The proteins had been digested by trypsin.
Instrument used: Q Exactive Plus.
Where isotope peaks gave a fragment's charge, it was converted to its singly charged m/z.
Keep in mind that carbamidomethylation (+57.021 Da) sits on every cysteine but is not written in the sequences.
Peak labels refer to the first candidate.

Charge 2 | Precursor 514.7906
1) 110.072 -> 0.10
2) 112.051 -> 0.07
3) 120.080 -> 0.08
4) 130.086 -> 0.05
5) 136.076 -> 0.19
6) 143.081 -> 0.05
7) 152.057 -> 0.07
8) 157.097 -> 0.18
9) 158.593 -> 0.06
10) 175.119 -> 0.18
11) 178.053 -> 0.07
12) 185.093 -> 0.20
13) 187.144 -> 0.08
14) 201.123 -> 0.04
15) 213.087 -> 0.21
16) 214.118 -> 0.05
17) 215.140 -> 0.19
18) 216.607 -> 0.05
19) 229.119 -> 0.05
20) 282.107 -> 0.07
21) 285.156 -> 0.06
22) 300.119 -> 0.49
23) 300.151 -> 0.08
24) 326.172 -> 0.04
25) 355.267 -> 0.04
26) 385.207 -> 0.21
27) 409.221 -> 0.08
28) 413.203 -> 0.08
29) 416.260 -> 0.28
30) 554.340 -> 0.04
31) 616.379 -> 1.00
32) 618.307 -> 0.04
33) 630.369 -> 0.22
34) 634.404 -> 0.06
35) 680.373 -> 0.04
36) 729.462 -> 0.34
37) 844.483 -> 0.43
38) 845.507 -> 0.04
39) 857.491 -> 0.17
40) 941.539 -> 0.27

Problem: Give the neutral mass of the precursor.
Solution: The neutral mass is 1027.567 Da, from (m/z − 1.00728) × 2.

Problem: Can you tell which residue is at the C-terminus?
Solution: Arginine, symbol R.

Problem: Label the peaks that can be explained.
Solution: a2 at 157.097; y1 at 175.119; b2 at 185.093; IT-CO internal at 187.144; TV internal at 201.123; PD internal at 213.087; IT internal at 215.140; DI internal at 229.119; b3-H2O at 282.107; b3 at 300.119; PDI internal at 326.172; a4 at 385.207; b4 at 413.203; y4 at 416.260; y6 at 616.379; y7 at 729.462; y8 at 844.483; y9 at 941.539

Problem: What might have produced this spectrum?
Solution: SPDITVGAIR
Assignment confidence: 0.99
Other contenders: none

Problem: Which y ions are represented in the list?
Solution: y1, y4, y6, y7, y8 and y9.